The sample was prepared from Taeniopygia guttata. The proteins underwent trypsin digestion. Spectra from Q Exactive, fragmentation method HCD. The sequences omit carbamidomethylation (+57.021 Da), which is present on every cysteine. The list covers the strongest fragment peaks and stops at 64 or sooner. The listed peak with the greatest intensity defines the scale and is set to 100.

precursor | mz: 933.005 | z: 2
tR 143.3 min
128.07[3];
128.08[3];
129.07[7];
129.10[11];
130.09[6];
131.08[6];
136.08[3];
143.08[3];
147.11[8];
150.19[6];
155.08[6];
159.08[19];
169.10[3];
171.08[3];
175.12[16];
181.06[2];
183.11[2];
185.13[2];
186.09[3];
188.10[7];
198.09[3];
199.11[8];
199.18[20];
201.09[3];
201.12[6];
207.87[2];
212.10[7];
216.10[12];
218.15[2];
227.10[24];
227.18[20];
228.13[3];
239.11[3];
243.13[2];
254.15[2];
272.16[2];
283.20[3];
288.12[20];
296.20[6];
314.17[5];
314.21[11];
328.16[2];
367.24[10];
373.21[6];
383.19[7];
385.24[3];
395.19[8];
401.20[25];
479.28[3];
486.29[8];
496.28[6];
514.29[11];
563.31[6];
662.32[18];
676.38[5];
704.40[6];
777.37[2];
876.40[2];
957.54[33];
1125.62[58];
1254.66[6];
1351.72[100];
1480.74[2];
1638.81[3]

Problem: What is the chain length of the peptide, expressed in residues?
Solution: It contains 18 residues.

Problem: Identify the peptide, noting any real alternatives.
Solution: LLSAEPEPAPGVELSSLR
How sure: 99%

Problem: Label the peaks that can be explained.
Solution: 131.08 [int SA-CO]; 155.08 [int PG]; 159.08 [int SA]; 169.10 [int PA]; 175.12 [y1]; 183.11 [int LS-H2O]; 199.11 [int EP-CO]; 199.18 [a2]; 201.09 [int AE]; 201.12 [int LS]; 227.10 [int EP]; 227.18 [b2]; 243.13 [int EL]; 254.15 [int PGV]; 272.16 [int LSA]; 288.12 [int SAE]; 296.20 [b3-H2O]; 314.21 [b3]; 367.24 [b4-H2O]; 383.19 [int PGVE]; 385.24 [b4]; 395.19 [int PEPA]; 401.20 [int LSAE]; 479.28 [y9^2]; 486.29 [a5]; 496.28 [b5-H2O]; 514.29 [b5]; 563.31 [y11^2]; 676.38 [y13^2]; 704.40 [y6]; 957.54 [y9]; 1125.62 [y11]; 1254.66 [y12]; 1351.72 [y13]; 1480.74 [y14]; 1638.81 [y16]

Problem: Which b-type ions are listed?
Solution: b2, b3, b4 and b5.

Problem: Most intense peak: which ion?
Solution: m/z 1351.72: y13, the last 13 residues (PEPAPGVELSSLR), charge 1+.